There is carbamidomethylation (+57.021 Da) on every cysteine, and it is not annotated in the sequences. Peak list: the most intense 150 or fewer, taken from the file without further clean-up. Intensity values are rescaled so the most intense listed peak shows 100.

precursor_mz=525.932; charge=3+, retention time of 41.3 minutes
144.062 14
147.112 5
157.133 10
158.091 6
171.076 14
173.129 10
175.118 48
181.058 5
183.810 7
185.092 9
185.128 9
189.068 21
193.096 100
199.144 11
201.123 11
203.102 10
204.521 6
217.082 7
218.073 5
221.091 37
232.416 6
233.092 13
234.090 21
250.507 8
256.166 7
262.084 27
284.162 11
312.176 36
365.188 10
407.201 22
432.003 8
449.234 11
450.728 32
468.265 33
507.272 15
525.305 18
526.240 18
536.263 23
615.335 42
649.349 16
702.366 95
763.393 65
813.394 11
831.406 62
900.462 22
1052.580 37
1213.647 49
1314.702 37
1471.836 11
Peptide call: CTTSILHNLSHHR - near certain, 99%
Mods: only the fixed ones | Formula: C65H106N24O20S | Theoretical neutral mass: 1574.7736 Da | Protein match: Junction plakoglobin (JUP, P14923) | Position in protein: 204-216 | Species: Homo sapiens
Ions assigned:
- 158.09: y_1-NH3
- 173.13: int. SI-CO
- 175.12: y_1
- 185.09: int. TT-H2O
- 201.12: int. SI
- 203.10: int. TT
- 234.09: a_2
- 262.08: b_2
- 312.18: y_2
- 365.19: int. LHN
- 407.20: b_7²⁺
- 449.23: y_3
- 450.73: y_7²⁺
- 507.27: y_8²⁺
- 536.26: y_4
- 649.35: y_5
- 763.39: y_6
- 813.39: b_7
- 900.46: y_7
- 1213.65: y_10
- 1314.70: y_11
Probably co-isolated: GYESFGVHR [z=2] - b_2 221.09, y_4 468.27, y_5 615.34, y_6 702.37, y_7 831.41

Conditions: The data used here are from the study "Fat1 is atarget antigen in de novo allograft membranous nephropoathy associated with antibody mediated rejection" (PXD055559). In terms of species, the sample is from Homo sapiens. Experimental condition: material: kidney allograft glomeruli (laser-microdissected, FFPE). The digest was prepared with trypsin. The spectra were recorded on Q Exactive.